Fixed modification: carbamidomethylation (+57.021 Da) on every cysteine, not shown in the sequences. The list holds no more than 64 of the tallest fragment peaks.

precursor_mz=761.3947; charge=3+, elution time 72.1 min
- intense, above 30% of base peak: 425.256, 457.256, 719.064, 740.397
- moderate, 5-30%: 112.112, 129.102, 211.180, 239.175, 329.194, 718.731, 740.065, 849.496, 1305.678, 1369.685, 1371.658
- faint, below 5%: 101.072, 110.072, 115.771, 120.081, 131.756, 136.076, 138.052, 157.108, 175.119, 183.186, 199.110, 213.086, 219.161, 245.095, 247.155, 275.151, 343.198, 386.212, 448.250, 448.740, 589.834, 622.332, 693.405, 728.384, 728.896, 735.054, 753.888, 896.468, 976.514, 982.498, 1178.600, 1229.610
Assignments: no assignments
Suggested sequence: not identified
Observed mass: 2281.162 Da

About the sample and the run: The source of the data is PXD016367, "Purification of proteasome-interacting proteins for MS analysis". Sample source (organism): Homo sapiens. Formaldehyde cross-linking, lysis with bortezomib, anti-FLAG agarose pull-down, 3xFLAG peptide elution, decrosslinking in LDS buffer, short SDS-PAGE, in-gel trypsin digestion, LC-MS/MS on Q Exactive. Experimental condition: strain: HCT116; material: cells; genotype: PSMD6-EGFP-3xFLAG knock-in (homozygous); treatment: formaldehyde cross-linking 0.2%; extract: anti-FLAG pull-down, FLAG peptide elution. The peptides come from proteins digested with trypsin. Fragmentation by HCD; spectra measured on Q Exactive.